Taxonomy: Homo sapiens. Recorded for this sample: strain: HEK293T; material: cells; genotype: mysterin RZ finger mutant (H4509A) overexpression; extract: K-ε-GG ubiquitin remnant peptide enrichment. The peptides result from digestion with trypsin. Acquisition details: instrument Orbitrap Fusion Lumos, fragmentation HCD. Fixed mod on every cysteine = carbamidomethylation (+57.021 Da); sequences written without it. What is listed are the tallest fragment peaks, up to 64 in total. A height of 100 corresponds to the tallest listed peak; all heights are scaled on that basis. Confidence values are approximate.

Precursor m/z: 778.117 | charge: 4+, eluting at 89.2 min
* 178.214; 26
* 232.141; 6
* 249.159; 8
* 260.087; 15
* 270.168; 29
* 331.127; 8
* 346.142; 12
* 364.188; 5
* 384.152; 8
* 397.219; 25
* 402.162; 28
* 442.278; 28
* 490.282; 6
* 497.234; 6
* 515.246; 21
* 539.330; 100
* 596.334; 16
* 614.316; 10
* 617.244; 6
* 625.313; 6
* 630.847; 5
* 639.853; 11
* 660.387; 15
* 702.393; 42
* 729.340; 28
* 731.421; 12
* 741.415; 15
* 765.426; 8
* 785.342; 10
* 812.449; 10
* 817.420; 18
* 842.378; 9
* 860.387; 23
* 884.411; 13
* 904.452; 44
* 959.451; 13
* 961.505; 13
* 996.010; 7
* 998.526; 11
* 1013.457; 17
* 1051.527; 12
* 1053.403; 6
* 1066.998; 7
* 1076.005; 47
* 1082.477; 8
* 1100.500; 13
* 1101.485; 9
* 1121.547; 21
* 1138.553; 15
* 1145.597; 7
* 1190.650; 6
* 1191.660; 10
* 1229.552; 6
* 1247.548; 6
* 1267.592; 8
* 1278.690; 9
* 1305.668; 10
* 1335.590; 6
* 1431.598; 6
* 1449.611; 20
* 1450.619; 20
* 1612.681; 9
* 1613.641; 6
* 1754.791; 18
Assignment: SGDAAIVDMVPGK(gg)PMCVESFSDYPPLGR 0.99
Calculated mass: 3108.4355 Da; Bonds covered: 18 of 27; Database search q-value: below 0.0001; Observed mass: 3108.439 Da
Identified fragments:
ion	m/z
y2	232.141
y4	442.278
y5	539.330
y5(2+)	270.168
y6	702.393
y7	817.420
y8	904.452
y9	1051.527
y10	1138.553
y11	1267.592
y15	1754.791
y18(2+)	1076.005
b3	260.087
b4	331.127
b5	402.162
b6	515.246
b7	614.316
b8	729.340
b9	860.387
b10	959.451
y18-H2O(2+)	1066.998
b5-H2O	384.152
b6-H2O	497.234
b9-H2O	842.378
int VDM	346.142
int PGK(gg)	397.219
int PMCVE	617.244
int PGK(gg)PM	625.313
int PGK(gg)PMC	785.342